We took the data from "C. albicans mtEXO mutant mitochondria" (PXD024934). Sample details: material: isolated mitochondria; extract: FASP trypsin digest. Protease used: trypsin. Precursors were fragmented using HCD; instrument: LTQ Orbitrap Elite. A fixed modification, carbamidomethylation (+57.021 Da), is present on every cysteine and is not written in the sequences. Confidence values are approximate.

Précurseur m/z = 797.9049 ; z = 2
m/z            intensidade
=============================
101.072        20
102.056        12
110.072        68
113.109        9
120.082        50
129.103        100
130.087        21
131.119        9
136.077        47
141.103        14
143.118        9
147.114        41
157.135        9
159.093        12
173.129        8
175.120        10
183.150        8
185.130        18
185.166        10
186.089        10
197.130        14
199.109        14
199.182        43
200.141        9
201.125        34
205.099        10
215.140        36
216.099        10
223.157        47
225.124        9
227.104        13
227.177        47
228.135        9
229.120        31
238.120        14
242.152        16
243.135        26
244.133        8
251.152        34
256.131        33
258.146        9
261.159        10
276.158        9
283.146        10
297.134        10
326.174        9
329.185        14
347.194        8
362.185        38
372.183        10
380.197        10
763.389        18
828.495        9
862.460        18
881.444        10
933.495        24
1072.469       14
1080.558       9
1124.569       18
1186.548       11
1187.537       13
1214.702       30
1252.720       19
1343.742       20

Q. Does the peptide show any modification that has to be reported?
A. None.

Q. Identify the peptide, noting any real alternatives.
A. ELANSFAVTSDIAEK
How sure: high, 99%
Also possible: nothing close

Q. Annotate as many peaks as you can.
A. 129.103 y1-H2O | 120.082 Imm-F | 147.114 y1 | 215.140 a2 | 243.135 b2 | 933.495 y9 | 130.087 y1-NH3 | 862.460 y8 | 763.389 y7 | 329.185 y3-H2O | 102.056 a1 | 1080.558 y10 | 225.124 b2-H2O | 276.158 y2 | 258.146 y2-H2O | 347.194 y3

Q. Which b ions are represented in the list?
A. b2.

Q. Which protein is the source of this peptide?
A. Cytochrome b-c1 complex reductase subunit, mitochondrial (COR1, A0A1D8PP59), residues 361 to 375.